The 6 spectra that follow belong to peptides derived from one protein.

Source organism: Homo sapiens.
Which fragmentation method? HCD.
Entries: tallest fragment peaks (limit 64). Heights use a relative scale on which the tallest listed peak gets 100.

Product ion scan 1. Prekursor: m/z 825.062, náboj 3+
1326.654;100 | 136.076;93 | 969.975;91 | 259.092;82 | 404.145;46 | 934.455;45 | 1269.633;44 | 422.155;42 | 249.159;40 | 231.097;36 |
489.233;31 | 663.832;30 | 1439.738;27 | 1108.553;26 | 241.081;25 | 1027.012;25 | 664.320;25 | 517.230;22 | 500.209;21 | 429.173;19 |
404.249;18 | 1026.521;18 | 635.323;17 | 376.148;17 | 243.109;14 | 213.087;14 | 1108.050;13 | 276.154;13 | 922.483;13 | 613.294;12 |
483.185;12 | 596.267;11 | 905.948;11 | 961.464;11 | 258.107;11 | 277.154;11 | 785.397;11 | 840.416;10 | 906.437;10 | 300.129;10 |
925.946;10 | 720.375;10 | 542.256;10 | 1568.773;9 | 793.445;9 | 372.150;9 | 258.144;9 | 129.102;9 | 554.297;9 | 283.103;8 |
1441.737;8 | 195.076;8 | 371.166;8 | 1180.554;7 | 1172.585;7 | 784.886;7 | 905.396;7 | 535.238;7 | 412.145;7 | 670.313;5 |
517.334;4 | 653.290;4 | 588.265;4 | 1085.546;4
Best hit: EEYIAGNQEIGPSYEEFLKEK (very strong)
Peak labels:
* 129.102 = y1-H2O
* 136.076 = immonium Y
* 231.097 = a2
* 241.081 = b2-H2O
* 243.109 = NQ internal
* 249.159 = YI-CO internal
* 258.107 = QE internal
* 258.144 = y2-H2O
* 259.092 = b2
* 276.154 = y2
* 277.154 = YI internal
* 300.129 = GNQ internal
* 371.166 = AGNQ internal
* 372.150 = NQE internal
* 404.145 = b3-H2O
* 404.249 = y3
* 422.155 = b3
* 429.173 = GNQE internal
* 517.230 = b4-H2O
* 517.334 = y4
* 535.238 = b4
* 588.265 = b5-H2O
* 635.323 = y10 2+
* 663.832 = y11 2+
* 720.375 = y12 2+
* 784.886 = y13 2+
* 793.445 = y6
* 840.416 = y14-NH3 2+
* 905.396 = b8
* 905.948 = y15 2+
* 922.483 = y7
* 925.946 = y16-NH3 2+
* 934.455 = y16 2+
* 961.464 = y17-NH3 2+
* 969.975 = y17 2+
* 1026.521 = y18 2+
* 1085.546 = y8
* 1108.050 = y19 2+
* 1108.553 = y19 2+ iso1
* 1172.585 = y9
* 1269.633 = y10
* 1326.654 = y11
* 1439.738 = y12
* 1568.773 = y13

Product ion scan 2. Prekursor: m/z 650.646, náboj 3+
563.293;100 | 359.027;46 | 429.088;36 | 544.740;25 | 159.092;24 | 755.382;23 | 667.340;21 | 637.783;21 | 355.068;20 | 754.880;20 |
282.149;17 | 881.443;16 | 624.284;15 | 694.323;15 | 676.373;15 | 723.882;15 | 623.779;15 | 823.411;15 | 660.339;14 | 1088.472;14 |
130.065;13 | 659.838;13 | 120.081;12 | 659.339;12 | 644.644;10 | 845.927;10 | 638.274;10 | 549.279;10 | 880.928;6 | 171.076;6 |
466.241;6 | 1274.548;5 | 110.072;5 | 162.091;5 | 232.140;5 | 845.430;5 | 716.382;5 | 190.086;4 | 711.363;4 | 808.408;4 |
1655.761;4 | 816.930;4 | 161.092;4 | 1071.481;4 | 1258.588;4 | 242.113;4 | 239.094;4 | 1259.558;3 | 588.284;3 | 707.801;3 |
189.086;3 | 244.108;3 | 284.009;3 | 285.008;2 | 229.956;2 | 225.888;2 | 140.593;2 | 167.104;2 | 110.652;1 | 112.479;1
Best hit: [+42.0106]-FDHSSRTSAGWLPSFGR (very strong)
Peak labels:
* 110.072 = immonium H
* 120.081 = immonium F
* 159.092 = immonium W
* 161.092 = TS-CO internal
* 162.091 = a1
* 171.076 = TS-H2O internal
* 189.086 = TS internal
* 190.086 = b1
* 232.140 = y2
* 244.108 = GW internal
* 282.149 = y5 2+
* 466.241 = y4
* 544.740 = b10 2+
* 549.279 = y15 3+
* 563.293 = y5
* 637.783 = b11 2+
* 644.644 = precursor-H2O 3+
* 659.339 = y6-NH3
* 676.373 = y6
* 694.323 = b12 2+
* 711.363 = y13 2+
* 754.880 = y14 2+
* 755.382 = y14 2+ iso1
* 823.411 = y15 2+
* 845.430 = y7-NH3
* 880.928 = y16 2+
* 1088.472 = b10
* 1274.548 = b11

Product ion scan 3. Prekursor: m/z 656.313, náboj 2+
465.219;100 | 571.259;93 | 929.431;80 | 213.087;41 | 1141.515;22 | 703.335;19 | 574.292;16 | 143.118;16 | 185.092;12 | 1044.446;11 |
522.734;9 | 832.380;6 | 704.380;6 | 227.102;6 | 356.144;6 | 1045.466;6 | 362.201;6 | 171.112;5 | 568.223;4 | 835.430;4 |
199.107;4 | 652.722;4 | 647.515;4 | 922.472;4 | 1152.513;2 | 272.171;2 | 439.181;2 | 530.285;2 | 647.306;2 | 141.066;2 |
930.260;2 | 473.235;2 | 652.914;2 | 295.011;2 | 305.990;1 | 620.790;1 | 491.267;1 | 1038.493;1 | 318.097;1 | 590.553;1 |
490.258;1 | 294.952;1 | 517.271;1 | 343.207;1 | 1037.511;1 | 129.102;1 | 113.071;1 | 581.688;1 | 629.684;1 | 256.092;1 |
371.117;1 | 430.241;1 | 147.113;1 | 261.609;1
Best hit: AVPDPEEGSSAPR (very strong)
Peak labels:
* 143.118 = a2
* 171.112 = b2
* 185.092 = PD-CO internal
* 199.107 = PE-CO internal
* 213.087 = PD internal
* 227.102 = PE internal
* 272.171 = y2
* 343.207 = y3
* 356.144 = PEE internal
* 430.241 = y4
* 439.181 = PDPE internal
* 465.219 = y9 2+
* 517.271 = y5
* 522.734 = y10 2+
* 568.223 = PDPEE internal
* 571.259 = y11 2+
* 574.292 = y6
* 620.790 = y12 2+
* 647.306 = precursor-H2O 2+
* 703.335 = y7
* 832.380 = y8
* 929.431 = y9
* 1044.446 = y10
* 1141.515 = y11

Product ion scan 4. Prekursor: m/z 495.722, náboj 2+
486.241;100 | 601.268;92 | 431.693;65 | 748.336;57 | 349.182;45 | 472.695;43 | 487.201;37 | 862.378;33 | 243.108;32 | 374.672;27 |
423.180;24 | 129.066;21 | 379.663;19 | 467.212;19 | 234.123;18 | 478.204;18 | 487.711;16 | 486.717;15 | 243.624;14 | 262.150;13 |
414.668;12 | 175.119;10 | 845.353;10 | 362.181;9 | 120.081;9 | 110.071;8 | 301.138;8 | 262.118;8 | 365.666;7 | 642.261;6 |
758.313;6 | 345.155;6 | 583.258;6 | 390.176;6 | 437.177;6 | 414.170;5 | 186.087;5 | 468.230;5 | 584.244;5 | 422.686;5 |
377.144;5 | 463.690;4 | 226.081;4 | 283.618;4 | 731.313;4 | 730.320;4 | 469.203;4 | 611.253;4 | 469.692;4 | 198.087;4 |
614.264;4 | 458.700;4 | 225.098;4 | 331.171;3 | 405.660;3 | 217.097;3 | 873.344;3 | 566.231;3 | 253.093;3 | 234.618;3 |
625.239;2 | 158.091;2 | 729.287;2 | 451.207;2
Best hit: GANFDHSSR (very strong)
Peak labels:
* 110.071 = immonium H
* 120.081 = immonium F
* 129.066 = b2
* 158.091 = y1-NH3
* 175.119 = y1
* 186.087 = AN internal
* 225.098 = b3-H2O
* 226.081 = b3-NH3
* 234.123 = NF-CO internal
* 234.618 = y4-H2O 2+
* 243.108 = b3
* 243.624 = y4 2+
* 253.093 = DH internal
* 262.118 = NF internal
* 262.150 = y2
* 301.138 = y5 2+
* 331.171 = y3-H2O
* 349.182 = y3
* 362.181 = a4
* 365.666 = y6-H2O 2+
* 374.672 = y6 2+
* 377.144 = NFD internal
* 390.176 = b4
* 422.686 = y7-H2O 2+
* 423.180 = y7-NH3 2+
* 431.693 = y7 2+
* 458.700 = y8-NH3 2+
* 467.212 = y8 2+
* 468.230 = y4-H2O
* 486.241 = y4
* 486.717 = precursor-H2O 2+
* 583.258 = y5-H2O
* 584.244 = y5-NH3
* 601.268 = y5
* 614.264 = a6
* 625.239 = b6-NH3
* 642.261 = b6
* 729.287 = b7
* 730.320 = y6-H2O
* 731.313 = y6-NH3
* 748.336 = y6
* 845.353 = y7-NH3
* 862.378 = y7

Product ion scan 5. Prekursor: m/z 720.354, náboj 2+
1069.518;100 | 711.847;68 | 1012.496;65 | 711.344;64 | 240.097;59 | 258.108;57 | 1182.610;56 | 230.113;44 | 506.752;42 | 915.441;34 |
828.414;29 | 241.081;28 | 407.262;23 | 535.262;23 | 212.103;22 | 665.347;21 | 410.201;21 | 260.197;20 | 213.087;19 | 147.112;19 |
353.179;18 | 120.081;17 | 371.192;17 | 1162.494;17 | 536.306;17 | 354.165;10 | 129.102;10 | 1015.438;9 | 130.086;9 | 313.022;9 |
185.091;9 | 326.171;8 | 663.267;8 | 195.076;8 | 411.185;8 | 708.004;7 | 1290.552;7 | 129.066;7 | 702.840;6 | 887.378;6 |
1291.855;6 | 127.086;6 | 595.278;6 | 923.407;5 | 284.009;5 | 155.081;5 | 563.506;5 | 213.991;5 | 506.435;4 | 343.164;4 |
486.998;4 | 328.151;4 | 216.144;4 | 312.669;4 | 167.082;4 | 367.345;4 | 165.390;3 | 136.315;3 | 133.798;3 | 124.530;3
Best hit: QEIGPSYEEFLK (very strong)
Peak labels:
* 120.081 = immonium F
* 127.086 = GP-CO internal
* 129.102 = y1-H2O
* 130.086 = y1-NH3
* 147.112 = y1
* 155.081 = GP internal
* 167.082 = PS-H2O internal
* 185.091 = PS internal
* 230.113 = a2
* 240.097 = b2-H2O
* 241.081 = b2-NH3
* 258.108 = b2
* 260.197 = y2
* 353.179 = b3-H2O
* 354.165 = b3-NH3
* 371.192 = b3
* 407.262 = y3
* 410.201 = b4-H2O
* 411.185 = b4-NH3
* 506.752 = y8 2+
* 535.262 = y9 2+
* 536.306 = y4
* 665.347 = y5
* 711.344 = precursor-H2O 2+
* 711.847 = precursor-NH3 2+
* 828.414 = y6
* 887.378 = b8-NH3
* 915.441 = y7
* 1012.496 = y8
* 1015.438 = b9-H2O
* 1069.518 = y9
* 1162.494 = b10-H2O
* 1182.610 = y10

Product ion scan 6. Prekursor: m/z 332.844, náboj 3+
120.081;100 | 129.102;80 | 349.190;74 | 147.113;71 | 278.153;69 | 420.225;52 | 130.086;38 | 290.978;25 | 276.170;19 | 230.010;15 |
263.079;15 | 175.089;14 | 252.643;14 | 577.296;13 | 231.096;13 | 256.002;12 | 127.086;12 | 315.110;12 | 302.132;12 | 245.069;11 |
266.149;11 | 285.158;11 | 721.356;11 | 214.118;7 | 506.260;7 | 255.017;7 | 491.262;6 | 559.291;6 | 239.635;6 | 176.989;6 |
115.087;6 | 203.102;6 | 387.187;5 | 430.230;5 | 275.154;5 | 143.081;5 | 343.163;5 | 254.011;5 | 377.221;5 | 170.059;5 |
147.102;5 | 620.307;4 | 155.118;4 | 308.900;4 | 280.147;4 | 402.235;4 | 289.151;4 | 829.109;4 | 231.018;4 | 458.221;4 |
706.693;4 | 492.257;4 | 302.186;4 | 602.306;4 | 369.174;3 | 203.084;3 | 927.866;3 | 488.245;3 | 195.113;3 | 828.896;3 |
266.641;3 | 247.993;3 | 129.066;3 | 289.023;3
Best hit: FKTEAAAMK (very strong)
Peak labels:
* 115.087 = AA-CO internal
* 120.081 = immonium F
* 129.102 = y1-H2O
* 130.086 = y1-NH3
* 143.081 = AA internal
* 147.113 = y1
* 175.089 = AM-CO internal
* 203.084 = AM internal
* 203.102 = TE-CO internal
* 214.118 = AAA internal
* 231.096 = TE internal
* 276.170 = b2
* 278.153 = y2
* 280.147 = b5-H2O 2+
* 289.151 = b5 2+
* 302.132 = TEA internal
* 343.163 = EAAA internal
* 349.190 = y3
* 377.221 = b3
* 420.225 = y4
* 430.230 = KTEA internal
* 488.245 = b4-H2O
* 491.262 = y5
* 506.260 = b4
* 559.291 = b5-H2O
* 577.296 = b5
* 620.307 = y6
* 721.356 = y7

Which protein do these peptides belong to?
Centrosomal AT-AC splicing factor (CENATAC, Q86UT8).

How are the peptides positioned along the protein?
AVPDPEEGSSAPR (174-186), EEYIAGNQEIGPSYEEFLKEK (249-269), QEIGPSYEEFLK (256-267), GANFDHSSR (283-291), FDHSSRTSAGWLPSFGR (286-302), FKTEAAAMK (316-324).

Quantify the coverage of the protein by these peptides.
A total of 63 of 332 residues (19%).